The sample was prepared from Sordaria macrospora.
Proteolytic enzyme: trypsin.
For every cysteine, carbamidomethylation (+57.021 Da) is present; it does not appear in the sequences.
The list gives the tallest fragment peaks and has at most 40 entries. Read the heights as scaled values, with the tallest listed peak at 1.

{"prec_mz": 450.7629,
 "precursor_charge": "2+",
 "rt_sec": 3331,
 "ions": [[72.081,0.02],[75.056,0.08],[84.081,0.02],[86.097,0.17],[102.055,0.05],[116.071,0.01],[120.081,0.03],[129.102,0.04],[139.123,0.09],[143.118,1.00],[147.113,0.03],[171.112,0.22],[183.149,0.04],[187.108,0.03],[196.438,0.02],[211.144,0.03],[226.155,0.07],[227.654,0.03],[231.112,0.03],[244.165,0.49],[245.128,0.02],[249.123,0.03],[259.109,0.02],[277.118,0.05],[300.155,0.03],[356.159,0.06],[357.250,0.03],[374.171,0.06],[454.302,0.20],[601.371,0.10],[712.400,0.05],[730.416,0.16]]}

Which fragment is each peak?
147.11 y1+ +K; 244.17 y2+ +P; 357.25 y3+ +L; 454.30 y4+ +P; 227.65 y4++; 601.37 y5+ +F; 730.42 y6+ +E; 171.11 b2+ +GI; 300.16 b3+ +E; 129.10 y1-H2O+; 226.16 y2-H2O+; 712.40 y6-H2O+; 143.12 a2+; 183.15 internal-PL-CO; 211.14 internal-PL; 245.13 internal-FP; 249.12 internal-EF-CO; 259.11 internal-EF-H2O; 277.12 internal-EF; 356.16 internal-EFP-H2O; 374.17 internal-EFP; 84.08 Imm-K-NH3; 86.10 Imm-L/I; 102.06 Imm-E; 120.08 Imm-F

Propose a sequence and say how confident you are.
#1 GIEFPLPK, probability 99%